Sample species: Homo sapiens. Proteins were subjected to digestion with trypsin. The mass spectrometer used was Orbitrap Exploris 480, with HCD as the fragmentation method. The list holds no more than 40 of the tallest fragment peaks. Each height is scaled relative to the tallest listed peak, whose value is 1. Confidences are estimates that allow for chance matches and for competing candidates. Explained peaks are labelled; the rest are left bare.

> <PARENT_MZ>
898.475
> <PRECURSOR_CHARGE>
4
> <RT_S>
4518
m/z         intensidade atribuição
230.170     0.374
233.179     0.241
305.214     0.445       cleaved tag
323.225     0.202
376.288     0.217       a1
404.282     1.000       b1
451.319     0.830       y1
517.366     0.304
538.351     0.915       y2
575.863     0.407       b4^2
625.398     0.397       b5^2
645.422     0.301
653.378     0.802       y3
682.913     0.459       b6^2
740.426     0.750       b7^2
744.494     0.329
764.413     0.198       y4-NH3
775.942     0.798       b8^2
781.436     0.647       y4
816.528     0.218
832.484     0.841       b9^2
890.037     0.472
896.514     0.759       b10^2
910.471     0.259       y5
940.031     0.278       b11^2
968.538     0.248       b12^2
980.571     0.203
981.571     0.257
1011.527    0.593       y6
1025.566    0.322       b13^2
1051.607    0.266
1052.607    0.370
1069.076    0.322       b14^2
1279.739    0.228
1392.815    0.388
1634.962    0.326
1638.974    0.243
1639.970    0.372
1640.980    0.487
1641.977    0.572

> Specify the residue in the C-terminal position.
Lysine [K].

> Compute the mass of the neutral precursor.
A neutral mass of 3589.871 Da follows from (m/z − 1.00728) × 4.

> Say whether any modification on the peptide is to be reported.
Yes, namely a TMTpro tag on the N-terminus, a TMTpro tag on K4, deamidation on N7 and a TMTpro tag on K24.

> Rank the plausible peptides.
(+304.21)-VQWK(+304.21)VDN(+0.98)ALQSGNSQESVTEQDSK(+304.21), probability 99%

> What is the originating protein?
Immunoglobulin kappa constant (IGKC, P01834), residues 39 to 62; it is shared, with other genes numbering 1.

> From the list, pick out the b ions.
b1, b4, b5, b6, b7, b8, b9, b10, b11, b12, b13 and b14.

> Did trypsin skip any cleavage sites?
Uncut after K4; total 1.